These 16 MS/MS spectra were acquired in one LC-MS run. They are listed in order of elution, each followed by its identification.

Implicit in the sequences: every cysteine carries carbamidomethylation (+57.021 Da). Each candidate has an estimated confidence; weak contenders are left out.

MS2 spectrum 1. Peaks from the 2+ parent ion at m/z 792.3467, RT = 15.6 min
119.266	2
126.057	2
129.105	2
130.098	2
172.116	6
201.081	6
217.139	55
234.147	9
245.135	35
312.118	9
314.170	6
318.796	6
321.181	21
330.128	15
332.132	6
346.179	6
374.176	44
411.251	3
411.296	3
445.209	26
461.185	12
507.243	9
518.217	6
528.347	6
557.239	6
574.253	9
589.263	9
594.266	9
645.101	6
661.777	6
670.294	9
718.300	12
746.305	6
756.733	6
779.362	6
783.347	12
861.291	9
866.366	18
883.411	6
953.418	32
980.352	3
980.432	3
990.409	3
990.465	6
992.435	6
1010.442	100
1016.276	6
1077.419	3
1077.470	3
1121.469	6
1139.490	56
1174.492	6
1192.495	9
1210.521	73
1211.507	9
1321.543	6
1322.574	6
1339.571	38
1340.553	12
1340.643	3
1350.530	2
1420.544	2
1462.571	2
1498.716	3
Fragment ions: 234.147 is y2 +SK; 321.181 is y3 +S; 507.243 is y5 +GE; 594.266 is y6 +S; 779.362 is y8 +NA; 953.418 is y10 +SS; 1010.442 is y11 +G; 1139.490 is y12 +E; 1210.521 is y13 +A; 1339.571 is y14 +E; 670.294 is y14²⁺; 245.135 is b2 +MI; 374.176 is b3 +E; 445.209 is b4 +A; 574.253 is b5 +E; 718.300 is b7 +GS; 990.409 is b10 +SNA; 1077.470 is b11 +S; 1350.530 is b14 +GES; 992.435 is y11-H2O; 1121.469 is y12-H2O; 1192.495 is y13-H2O; 1321.543 is y14-H2O; 661.777 is y14-NH3²⁺; 1420.544 is b15-NH3; 217.139 is a2; 346.179 is a3; 783.347 is parent-H2O²⁺; 312.118 is int(EAE-H2O); 314.170 is int(IEA); 330.128 is int(EAE)
Possible sequences:
1) MIEAEGSSNASGESSK - 0.99
Monoisotopic mass: 1582.6781 Da | Bonds covered: 11 of 15 | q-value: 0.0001

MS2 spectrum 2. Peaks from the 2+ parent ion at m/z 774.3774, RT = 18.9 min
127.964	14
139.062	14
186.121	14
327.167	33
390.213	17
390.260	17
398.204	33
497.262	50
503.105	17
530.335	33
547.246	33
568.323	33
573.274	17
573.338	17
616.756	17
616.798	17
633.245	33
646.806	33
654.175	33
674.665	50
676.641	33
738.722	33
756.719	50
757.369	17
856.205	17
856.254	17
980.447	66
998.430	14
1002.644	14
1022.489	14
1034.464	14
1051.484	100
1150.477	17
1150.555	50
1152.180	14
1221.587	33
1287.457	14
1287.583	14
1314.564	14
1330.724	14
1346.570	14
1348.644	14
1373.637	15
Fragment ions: 980.447 is y8; 1051.484 is y9 +A; 1150.555 is y10 +V; 1221.587 is y11 +A; 327.167 is b4; 398.204 is b5 +A; 1373.637 is b14; 1034.464 is y9-NH3
Possible sequences:
1) SPAAAVASSDCIKDR - 0.90
Monoisotopic mass: 1546.7410 Da | Bonds covered: 5 of 14 | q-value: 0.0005

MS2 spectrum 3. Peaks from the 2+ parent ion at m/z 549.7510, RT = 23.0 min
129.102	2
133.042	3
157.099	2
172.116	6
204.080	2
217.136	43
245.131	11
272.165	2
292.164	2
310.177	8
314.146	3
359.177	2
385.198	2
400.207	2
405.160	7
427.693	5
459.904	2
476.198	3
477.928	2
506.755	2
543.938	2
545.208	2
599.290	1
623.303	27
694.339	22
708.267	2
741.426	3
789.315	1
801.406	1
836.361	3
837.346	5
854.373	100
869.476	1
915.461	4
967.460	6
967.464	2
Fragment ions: 310.177 is y2 +YK; 623.303 is y5 +PTD; 694.339 is y6 +A; 854.373 is y7 +C; 427.693 is y7²⁺; 967.460 is y8 +I; 245.131 is b2 +MI; 405.160 is b3 +C; 476.198 is b4 +A; 789.315 is b7 +PTD; 129.102 is y1-H2O; 292.164 is y2-H2O; 836.361 is y7-H2O; 837.346 is y7-NH3; 217.136 is a2; 133.042 is imm. C(cam)
Possible sequences:
1) MICAPTDYK - 0.99
Monoisotopic mass: 1097.4886 Da | Bonds covered: 5 of 8 | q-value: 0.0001

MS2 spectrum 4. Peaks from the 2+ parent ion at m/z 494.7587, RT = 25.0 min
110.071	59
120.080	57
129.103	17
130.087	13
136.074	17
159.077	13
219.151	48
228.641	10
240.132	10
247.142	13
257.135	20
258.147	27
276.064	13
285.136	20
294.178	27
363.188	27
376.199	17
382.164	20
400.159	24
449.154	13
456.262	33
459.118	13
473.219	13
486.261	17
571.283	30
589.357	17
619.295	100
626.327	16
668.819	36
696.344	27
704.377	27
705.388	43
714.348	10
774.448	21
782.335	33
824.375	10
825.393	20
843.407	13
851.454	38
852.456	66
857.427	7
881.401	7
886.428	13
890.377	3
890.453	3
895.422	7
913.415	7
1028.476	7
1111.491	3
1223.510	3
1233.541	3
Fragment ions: 363.188 is y3 +SEK; 589.357 is y5 +LI; 704.377 is y6 +D; 851.454 is y7 +F; 285.136 is b2 +HF; 400.159 is b3 +D; 626.327 is b5 +LI; 129.103 is y1-H2O; 130.087 is y1-NH3; 258.147 is y2-H2O; 257.135 is a2; 110.071 is imm. H; 120.080 is imm. F
Possible sequences:
1) HFDLISEK - 0.99
Monoisotopic mass: 987.5025 Da | Bonds covered: 4 of 7 | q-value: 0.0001

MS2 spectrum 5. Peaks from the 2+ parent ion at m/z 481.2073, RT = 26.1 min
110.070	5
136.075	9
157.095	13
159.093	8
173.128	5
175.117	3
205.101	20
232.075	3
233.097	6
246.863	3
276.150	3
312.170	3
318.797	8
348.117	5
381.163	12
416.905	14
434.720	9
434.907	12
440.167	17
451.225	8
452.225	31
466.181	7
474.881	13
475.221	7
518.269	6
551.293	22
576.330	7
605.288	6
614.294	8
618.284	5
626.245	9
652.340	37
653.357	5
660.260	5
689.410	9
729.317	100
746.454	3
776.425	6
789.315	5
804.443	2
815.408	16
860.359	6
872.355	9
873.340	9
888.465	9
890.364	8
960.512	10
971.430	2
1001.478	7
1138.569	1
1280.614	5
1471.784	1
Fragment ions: 175.117 is y1 +R; 451.225 is y3 +FE; 614.294 is y4 +Y; 729.317 is y5 +D; 860.359 is y6 +M; 233.097 is b2 +TM; 348.117 is b3 +D; 205.101 is a2; 136.075 is imm. Y
Possible sequences:
1) TMDYFER - 0.99
Monoisotopic mass: 960.4011 Da | Bonds covered: 5 of 6 | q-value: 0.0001

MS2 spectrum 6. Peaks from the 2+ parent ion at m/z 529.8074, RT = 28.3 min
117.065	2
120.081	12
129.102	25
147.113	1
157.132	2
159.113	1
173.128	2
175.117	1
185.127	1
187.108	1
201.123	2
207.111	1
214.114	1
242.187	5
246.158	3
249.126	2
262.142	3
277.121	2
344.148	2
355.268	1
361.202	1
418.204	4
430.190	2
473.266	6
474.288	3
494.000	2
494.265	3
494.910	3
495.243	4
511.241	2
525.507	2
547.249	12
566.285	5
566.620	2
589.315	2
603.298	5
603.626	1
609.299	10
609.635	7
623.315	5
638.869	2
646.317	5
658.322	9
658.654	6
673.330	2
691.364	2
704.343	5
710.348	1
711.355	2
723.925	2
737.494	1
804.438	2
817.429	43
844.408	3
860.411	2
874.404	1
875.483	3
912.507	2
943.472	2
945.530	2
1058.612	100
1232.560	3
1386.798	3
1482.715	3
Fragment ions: 147.113 is y1 +K; 262.142 is y2 +D; 361.202 is y3 +V; 474.288 is y4 +L; 589.315 is y5 +D; 704.343 is y6 +D; 817.429 is y7 +L; 945.530 is y8 +K; 473.266 is y8²⁺; 242.187 is b2 +LK; 355.268 is b3 +L; 912.507 is b8; 129.102 is y1-H2O; 1058.612 is parent; 344.148 is int(LDD)
Possible sequences:
1) LKLDDLVDK - 0.99
Monoisotopic mass: 1057.6019 Da | Bonds covered: 8 of 8 | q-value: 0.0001

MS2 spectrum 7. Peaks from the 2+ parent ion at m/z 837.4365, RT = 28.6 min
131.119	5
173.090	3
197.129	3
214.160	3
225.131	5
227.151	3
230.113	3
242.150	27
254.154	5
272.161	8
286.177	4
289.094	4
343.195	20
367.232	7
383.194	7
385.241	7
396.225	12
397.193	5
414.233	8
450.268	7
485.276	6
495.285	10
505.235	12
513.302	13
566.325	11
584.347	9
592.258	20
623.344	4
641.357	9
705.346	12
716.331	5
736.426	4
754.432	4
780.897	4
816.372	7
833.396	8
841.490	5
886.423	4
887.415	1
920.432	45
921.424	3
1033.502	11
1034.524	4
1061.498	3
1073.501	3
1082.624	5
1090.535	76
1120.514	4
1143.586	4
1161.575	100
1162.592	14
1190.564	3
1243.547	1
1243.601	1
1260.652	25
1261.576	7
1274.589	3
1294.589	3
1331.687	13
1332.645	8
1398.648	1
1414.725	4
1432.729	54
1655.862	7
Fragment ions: 833.396 is y6; 920.432 is y7 +S; 1033.502 is y8 +L; 1432.729 is y12; 780.897 is y13²⁺ +Q; 242.150 is b2 +IQ; 641.357 is b6; 754.432 is b7 +L; 841.490 is b8 +S; 816.372 is y6-NH3; 1414.725 is y12-H2O; 623.344 is b6-H2O; 736.426 is b7-H2O; 385.241 is int(AILS)
Possible sequences:
1) IQSQAILSRCQNQK - 0.90
Monoisotopic mass: 1672.8679 Da | Bonds covered: 5 of 13 | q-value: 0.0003
Probable co-eluting peptide: VTAAAAEAEELSVEER, charge 2, m/z 837.92; its peaks: 272.161 is b3; 343.195 is b4; 414.233 is b5; 1061.498 is y9; 1261.576 is y11

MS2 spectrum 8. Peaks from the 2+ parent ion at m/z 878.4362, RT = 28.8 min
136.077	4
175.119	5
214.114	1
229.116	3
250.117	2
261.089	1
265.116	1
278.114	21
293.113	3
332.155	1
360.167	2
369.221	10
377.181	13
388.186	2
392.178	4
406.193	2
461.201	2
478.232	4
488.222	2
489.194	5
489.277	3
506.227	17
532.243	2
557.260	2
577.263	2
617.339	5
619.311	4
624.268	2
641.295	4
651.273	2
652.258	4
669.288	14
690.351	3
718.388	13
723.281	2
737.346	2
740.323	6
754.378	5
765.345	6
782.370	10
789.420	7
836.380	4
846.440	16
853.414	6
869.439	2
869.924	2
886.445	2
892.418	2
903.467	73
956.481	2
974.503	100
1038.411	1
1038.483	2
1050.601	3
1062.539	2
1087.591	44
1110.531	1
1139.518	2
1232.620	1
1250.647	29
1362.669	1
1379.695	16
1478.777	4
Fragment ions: 175.119 is y1 +R; 489.277 is y4 +NSI; 617.339 is y5 +Q; 718.388 is y6 +T; 789.420 is y7 +A; 846.440 is y8 +G; 903.467 is y9 +G; 974.503 is y10 +A; 1087.591 is y11 +I; 1250.647 is y12 +Y; 1379.695 is y13 +E; 690.351 is y13²⁺; 1478.777 is y14 +V; 278.114 is b2 +YN; 377.181 is b3 +V; 506.227 is b4 +E; 669.288 is b5 +Y; 782.370 is b6 +I; 853.414 is b7 +A; 1038.483 is b10 +GGA; 1139.518 is b11 +T; 886.445 is y9-NH3; 956.481 is y10-H2O; 1232.620 is y12-H2O; 1362.669 is y13-NH3; 261.089 is b2-NH3; 488.222 is b4-H2O; 489.194 is b4-NH3; 651.273 is b5-H2O; 652.258 is b5-NH3; 765.345 is b6-NH3; 836.380 is b7-NH3; 892.418 is b8-H2O; 250.117 is a2; 478.232 is a4; 641.295 is a5; 754.378 is a6; 869.439 is parent-H2O²⁺; 869.924 is parent-NH3²⁺; 265.116 is int(EY-CO); 293.113 is int(EY); 136.077 is imm. Y
Possible sequences:
1) YNVEYIAGGATQNSIR - 0.98
Monoisotopic mass: 1754.8588 Da | Bonds covered: 12 of 15 | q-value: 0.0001

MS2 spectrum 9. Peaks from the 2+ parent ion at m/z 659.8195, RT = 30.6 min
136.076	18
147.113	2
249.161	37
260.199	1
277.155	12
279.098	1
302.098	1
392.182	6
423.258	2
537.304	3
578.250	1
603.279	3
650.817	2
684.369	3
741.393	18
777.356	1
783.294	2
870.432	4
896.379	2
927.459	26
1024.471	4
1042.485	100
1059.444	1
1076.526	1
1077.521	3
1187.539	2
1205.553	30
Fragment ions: 147.113 is y1 +K; 260.199 is y2 +I; 423.258 is y3 +Y; 537.304 is y4 +N; 684.369 is y5 +F; 741.393 is y6 +G; 870.432 is y7 +E; 927.459 is y8 +G; 1042.485 is y9 +D; 1205.553 is y10 +Y; 603.279 is y10²⁺; 277.155 is b2 +IY; 392.182 is b3 +D; 578.250 is b5 +GE; 896.379 is b8 +GFN; 1059.444 is b9 +Y; 1024.471 is y9-H2O; 1187.539 is y10-H2O; 249.161 is a2; 650.817 is parent-H2O²⁺; 279.098 is int(YD); 302.098 is int(DGE); 136.076 is imm. Y
Possible sequences:
1) IYDGEGFNYIK - 0.99
Monoisotopic mass: 1317.6241 Da | Bonds covered: 10 of 10 | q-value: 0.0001

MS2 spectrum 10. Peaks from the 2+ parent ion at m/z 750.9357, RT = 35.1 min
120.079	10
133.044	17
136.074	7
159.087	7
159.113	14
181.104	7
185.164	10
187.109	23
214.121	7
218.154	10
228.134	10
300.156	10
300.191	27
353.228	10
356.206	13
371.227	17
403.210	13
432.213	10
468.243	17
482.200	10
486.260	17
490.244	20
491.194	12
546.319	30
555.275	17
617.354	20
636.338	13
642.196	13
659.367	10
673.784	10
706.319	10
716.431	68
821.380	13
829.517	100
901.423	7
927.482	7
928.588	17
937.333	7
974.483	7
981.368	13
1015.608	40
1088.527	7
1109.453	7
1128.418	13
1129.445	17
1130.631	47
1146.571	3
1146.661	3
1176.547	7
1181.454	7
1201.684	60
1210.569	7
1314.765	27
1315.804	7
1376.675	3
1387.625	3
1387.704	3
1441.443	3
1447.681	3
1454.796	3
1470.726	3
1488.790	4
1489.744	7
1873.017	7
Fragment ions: 218.154 is y2 +AK; 546.319 is y6; 617.354 is y7 +A; 716.431 is y8 +V; 829.517 is y9 +I; 928.588 is y10 +V; 1015.608 is y11 +S; 1130.631 is y12 +D; 1201.684 is y13 +A; 1314.765 is y14 +L; 187.109 is b2 +SV; 300.191 is b3 +L; 371.227 is b4 +A; 486.260 is b5 +D; 468.243 is b5-H2O; 555.275 is b6-H2O; 159.113 is a2; 228.134 is int(GAV); 300.156 is int(LAD)
Possible sequences:
1) SVLADSVIVATGAVAK - 0.99
Monoisotopic mass: 1499.8559 Da | Bonds covered: 10 of 15 | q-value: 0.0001

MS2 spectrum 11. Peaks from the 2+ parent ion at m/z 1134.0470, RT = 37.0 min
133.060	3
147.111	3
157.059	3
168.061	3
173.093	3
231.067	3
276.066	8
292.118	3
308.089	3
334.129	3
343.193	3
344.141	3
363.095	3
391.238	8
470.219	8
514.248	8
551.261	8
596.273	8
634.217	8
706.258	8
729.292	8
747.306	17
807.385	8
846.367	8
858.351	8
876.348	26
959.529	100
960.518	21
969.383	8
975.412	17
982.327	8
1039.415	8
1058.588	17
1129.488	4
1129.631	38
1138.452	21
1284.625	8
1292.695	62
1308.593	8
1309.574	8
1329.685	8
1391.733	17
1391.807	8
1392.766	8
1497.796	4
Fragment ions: 147.111 is y1 +K; 391.238 is y3 +FP; 959.529 is y9; 1058.588 is y10 +V; 1129.631 is y11 +A; 1292.695 is y12 +Y; 1391.733 is y13 +V; 747.306 is b7; 876.348 is b8 +E; 975.412 is b9 +V; 1138.452 is b10 +Y; 1308.593 is b12 +AV; 729.292 is b7-H2O; 858.351 is b8-H2O; 276.066 is int(DC)
Possible sequences:
1) GIDCSDVEVYAVPEGSVVFPK - 0.90
Monoisotopic mass: 2266.0828 Da | Bonds covered: 8 of 20 | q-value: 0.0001

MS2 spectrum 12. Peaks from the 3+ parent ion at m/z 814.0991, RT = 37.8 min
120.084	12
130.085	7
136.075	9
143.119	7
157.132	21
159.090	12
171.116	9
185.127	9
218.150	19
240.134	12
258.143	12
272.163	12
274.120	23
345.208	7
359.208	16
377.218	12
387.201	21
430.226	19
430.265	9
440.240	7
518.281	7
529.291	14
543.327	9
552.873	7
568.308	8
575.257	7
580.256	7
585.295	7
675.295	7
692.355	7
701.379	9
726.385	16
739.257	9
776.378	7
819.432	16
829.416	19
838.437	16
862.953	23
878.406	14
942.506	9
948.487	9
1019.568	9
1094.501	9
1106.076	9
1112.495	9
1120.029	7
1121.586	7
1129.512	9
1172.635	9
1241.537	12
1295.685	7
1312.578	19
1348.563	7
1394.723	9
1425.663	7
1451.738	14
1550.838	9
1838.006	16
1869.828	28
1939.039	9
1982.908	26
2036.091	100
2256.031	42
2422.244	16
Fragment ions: 218.150 is y2 +AK; 430.226 is y4 +PD; 529.291 is y5 +V; 692.355 is y6 +Y; 829.416 is y7 +H; 942.506 is y8 +I; 1394.723 is y13; 1451.738 is y14 +G; 726.385 is y14²⁺; 1550.838 is y15 +V; 819.432 is y16²⁺ +S; 862.953 is y17²⁺ +S; 1838.006 is y18 +I; 1939.039 is y19 +T; 2036.091 is y20 +P; 171.116 is b2 +GL; 258.143 is b3 +S; 130.085 is y1-NH3; 240.134 is b3-H2O; 387.201 is b4-H2O; 585.295 is b6-H2O; 143.119 is a2; 120.084 is imm. F; 136.075 is imm. Y
Possible sequences:
1) GLSFPTISSVGPNAAVIHYVPDAK - 0.99
Monoisotopic mass: 2439.2798 Da | Bonds covered: 16 of 23 | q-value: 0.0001

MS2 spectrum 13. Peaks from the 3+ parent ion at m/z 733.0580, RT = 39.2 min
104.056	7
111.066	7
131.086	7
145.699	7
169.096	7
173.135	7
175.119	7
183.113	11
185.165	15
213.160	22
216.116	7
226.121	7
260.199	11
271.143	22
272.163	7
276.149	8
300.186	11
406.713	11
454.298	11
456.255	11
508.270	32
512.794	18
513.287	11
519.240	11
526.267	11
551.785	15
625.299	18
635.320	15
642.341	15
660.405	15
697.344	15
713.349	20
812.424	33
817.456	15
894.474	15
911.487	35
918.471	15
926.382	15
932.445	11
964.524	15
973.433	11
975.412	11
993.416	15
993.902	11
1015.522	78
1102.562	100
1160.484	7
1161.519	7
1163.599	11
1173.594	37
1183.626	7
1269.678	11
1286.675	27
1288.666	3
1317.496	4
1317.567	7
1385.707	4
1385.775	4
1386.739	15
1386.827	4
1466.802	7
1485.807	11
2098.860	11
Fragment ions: 260.199 is y2 +LK; 660.405 is y6; 918.471 is y8 +EE; 1015.522 is y9 +P; 508.270 is y9²⁺; 1102.562 is y10 +S; 551.785 is y10²⁺; 1173.594 is y11 +A; 1286.675 is y12 +L; 1385.775 is y13 +V; 271.143 is b3 +AAQ; 713.349 is b8; 812.424 is b9 +V; 911.487 is b10 +V; 1269.678 is y12-NH3; 635.320 is y12-NH3²⁺; 1466.802 is y14-H2O; 625.299 is b7-NH3; 894.474 is b10-NH3; 185.165 is int(VL-CO); 213.160 is int(VL); 272.163 is int(LAS)
Possible sequences:
1) AAQASNVAVVLASPEELSAELK - 0.90
Monoisotopic mass: 2196.1638 Da | Bonds covered: 10 of 21 | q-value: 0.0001

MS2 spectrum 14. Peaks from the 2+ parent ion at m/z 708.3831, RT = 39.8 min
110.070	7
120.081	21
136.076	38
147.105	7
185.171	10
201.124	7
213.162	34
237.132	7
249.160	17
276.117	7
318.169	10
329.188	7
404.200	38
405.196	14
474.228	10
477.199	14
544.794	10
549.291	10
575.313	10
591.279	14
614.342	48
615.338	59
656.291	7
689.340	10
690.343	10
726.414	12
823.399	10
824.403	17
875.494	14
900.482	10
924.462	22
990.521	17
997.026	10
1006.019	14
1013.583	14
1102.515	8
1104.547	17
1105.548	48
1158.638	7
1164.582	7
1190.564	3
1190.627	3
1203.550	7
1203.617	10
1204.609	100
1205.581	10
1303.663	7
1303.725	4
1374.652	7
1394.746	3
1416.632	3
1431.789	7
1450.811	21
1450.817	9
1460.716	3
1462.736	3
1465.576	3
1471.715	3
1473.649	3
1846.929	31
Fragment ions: 404.200 is y3 +PCK; 614.342 is y5 +PL; 1104.547 is y9; 1203.617 is y10 +V; 213.162 is b2 +LV; 120.081 is imm. F
Possible sequences:
1) LVVDDFIPLPCK - 0.90
Monoisotopic mass: 1414.7530 Da | Bonds covered: 4 of 11 | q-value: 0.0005

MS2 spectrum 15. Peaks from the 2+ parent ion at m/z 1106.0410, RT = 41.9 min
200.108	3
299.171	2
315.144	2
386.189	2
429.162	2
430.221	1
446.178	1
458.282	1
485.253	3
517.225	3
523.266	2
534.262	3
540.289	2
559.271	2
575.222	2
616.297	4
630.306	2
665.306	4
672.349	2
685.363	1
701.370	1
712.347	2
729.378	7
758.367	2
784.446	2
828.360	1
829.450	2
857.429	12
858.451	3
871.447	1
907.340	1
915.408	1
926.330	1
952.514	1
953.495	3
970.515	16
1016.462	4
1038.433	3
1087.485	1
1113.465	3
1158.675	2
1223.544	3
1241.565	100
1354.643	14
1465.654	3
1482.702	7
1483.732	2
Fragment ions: 534.262 is y5; 665.306 is y6 +M; 828.360 is y7 +Y; 915.408 is y8 +S; 1016.462 is y9 +T; 1087.485 is y10 +A; 1241.565 is y12 +PG; 1354.643 is y13 +I; 1482.702 is y14 +Q; 299.171 is b3 +VAQ; 485.253 is b4 +W; 616.297 is b5 +M; 729.378 is b6 +L; 857.429 is b7 +Q; 970.515 is b8 +I; 1223.544 is y12-H2O; 1465.654 is y14-NH3; 712.347 is b6-NH3; 952.514 is b8-H2O; 953.495 is b8-NH3; 315.144 is int(QW); 517.225 is int(AQWM); 559.271 is int(QWML)
Possible sequences:
1) VAQWMLQIPGATSYMGCIGK - 0.99
Monoisotopic mass: 2210.0686 Da | Bonds covered: 12 of 19 | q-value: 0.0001

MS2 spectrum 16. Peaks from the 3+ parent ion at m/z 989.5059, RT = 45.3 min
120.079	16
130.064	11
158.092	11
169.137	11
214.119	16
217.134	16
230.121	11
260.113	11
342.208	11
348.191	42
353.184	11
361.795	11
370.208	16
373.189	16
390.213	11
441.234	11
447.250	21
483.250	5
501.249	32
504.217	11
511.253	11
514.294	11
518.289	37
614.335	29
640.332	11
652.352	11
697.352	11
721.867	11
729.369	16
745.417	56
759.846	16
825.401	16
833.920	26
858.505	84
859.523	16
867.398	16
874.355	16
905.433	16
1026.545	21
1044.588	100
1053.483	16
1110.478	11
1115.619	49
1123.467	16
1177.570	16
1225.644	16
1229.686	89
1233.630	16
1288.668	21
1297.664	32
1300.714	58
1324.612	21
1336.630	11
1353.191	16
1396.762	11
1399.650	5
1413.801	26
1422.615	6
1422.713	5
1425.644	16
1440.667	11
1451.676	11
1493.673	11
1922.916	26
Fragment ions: 348.191 is y4; 447.250 is y5 +V; 518.289 is y6 +A; 745.417 is y8 +NL; 858.505 is y9 +L; 1044.588 is y10 +W; 1115.619 is y11 +A; 1229.686 is y12 +N; 1300.714 is y13 +A; 1413.801 is y14 +L; 1233.630 is y23²⁺; 1297.664 is y24²⁺ +Q; 373.189 is b3 +IMQ; 501.249 is b4 +Q; 614.335 is b5 +I; 729.369 is b6 +D; 1110.478 is b9 +EDH; 1324.612 is b11 +TL; 1425.644 is b12 +T; 833.920 is b14²⁺ +QL; 1922.916 is b17 +ANA; 1396.762 is y14-NH3; 1288.668 is y24-H2O²⁺; 1353.191 is y25-NH3²⁺; 825.401 is b14-NH3²⁺; 217.134 is a2; 214.119 is int(VGG); 370.208 is int(QQI)
Possible sequences:
1) IMQQIDEDHTLTQLANAWLNLAVGGSK - 0.99
Monoisotopic mass: 2965.4968 Da | Bonds covered: 17 of 26 | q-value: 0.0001

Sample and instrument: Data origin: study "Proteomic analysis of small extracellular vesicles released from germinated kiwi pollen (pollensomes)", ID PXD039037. Sample species: Actinidia chinensis. Extracellular vesicles (pollensomes) were isolated from the medium of kiwi pollen germinated in vitro and profiled by proteomics. The aim was to characterise the vesicle proteome and its markers such as ALIX homolog. enzyme=trypsin. Spectra were acquired on TripleTOF 6600.